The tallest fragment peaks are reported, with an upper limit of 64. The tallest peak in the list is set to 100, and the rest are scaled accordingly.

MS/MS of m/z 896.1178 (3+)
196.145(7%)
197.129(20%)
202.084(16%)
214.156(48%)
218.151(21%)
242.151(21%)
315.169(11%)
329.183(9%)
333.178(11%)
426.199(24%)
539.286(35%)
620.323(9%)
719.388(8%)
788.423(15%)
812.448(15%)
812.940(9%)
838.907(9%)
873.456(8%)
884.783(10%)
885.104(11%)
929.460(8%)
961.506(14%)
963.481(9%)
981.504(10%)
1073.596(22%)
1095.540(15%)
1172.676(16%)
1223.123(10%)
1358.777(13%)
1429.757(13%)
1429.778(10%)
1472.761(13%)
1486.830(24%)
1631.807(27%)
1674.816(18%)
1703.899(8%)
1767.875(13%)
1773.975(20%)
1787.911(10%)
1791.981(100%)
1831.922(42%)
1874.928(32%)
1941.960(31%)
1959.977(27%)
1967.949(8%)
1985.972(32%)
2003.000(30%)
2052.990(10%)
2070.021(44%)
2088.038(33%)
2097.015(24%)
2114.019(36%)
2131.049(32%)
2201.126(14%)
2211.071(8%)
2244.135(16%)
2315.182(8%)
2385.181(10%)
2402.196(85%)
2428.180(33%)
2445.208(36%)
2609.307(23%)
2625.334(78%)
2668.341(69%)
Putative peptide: QISNLQQSISDAEQRGENALK(+43.01)DAK
Probability correct: 0.70
Could also be: none in contention
Explained peaks: 218.151: y(2), 333.178: y(3), 1472.761: y(13), 1674.816: y(15), 1787.911: y(16), 1874.928: y(17), 2003.000: y(18), 2131.049: y(19), 2244.135: y(20), 2445.208: y(22), 242.151: b(2), 329.183: b(3), 315.169: y(3)-H2O, 929.460: y(17)-NH3++, 1985.972: y(18)-NH3, 2114.019: y(19)-NH3, 2428.180: y(22)-NH3, 426.199: b(4)-NH3, 539.286: b(5)-NH3, 2052.990: b(19)-NH3, 214.156: a(2)

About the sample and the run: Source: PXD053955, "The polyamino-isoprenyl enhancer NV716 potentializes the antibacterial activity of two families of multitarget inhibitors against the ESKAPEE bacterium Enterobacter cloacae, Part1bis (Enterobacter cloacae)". Source species: Enterobacter cloacae. Sample conditions: strain: ATCC 23355; material: cell lysate; extract: streptavidin enrichment of click-labelled proteins. Peptides were produced with trypsin as the protease. Mass spectrometer: Q Exactive Plus. Processing: isotope clusters collapsed and converted to charge 1; other peaks left as measured.